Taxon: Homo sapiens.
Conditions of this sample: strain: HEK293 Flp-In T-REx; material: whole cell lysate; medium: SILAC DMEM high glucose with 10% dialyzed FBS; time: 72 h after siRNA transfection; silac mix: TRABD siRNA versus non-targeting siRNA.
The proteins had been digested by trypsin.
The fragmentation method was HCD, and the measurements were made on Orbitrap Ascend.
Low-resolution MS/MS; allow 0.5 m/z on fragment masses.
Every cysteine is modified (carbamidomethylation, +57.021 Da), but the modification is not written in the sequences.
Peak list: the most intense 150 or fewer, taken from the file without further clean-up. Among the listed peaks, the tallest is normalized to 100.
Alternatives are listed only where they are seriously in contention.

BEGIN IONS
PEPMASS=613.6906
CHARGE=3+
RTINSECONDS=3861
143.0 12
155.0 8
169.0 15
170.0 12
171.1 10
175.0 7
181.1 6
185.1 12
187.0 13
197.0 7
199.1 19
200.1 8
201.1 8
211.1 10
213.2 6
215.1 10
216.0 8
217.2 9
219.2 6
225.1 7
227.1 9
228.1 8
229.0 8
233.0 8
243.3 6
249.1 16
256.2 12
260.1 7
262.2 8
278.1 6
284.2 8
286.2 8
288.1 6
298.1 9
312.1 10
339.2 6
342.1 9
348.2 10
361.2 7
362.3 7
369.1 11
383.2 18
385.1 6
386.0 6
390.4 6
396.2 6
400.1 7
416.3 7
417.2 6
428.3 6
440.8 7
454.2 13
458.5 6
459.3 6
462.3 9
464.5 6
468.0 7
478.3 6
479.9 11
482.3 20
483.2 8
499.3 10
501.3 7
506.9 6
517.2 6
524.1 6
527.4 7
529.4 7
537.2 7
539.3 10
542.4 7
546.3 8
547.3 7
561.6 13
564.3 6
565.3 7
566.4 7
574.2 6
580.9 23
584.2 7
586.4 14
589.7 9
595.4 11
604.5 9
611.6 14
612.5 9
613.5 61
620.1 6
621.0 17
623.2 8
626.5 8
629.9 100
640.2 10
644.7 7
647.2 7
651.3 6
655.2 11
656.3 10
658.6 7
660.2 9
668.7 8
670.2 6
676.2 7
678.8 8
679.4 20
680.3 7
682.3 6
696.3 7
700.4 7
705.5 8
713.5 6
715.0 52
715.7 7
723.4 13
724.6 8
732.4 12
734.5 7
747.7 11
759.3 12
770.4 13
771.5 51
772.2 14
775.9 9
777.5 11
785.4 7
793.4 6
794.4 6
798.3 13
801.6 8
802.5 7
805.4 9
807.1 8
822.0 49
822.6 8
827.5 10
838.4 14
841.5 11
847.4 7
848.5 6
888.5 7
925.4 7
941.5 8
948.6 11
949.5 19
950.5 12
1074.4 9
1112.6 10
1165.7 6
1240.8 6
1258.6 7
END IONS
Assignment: VPTLAVPAISLPDDVR(+10)R(+10), probability 0.99
Mods: a heavy SILAC label on R16 and a heavy SILAC label on R17
Matched intensity: 25%
Bond coverage: 10 of 16
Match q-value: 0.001
Protein match: DNA (cytosine-5)-methyltransferase 1 (DNMT1, P26358)
Residues: 10-26
Assigned peaks: 169.0 a2, 185.1 y1, 197.0 b2, 298.1 b3, 482.3 b5, 483.2 b5 isotope, 546.3 y9 2+, 565.3 y4, 629.9 y11 2+, 679.4 y12 2+, 715.0 y13 2+, 771.5 y14 2+, 777.5 y6, 822.0 y15 2+, 949.5 b10, 950.5 b10 isotope, 1258.6 y11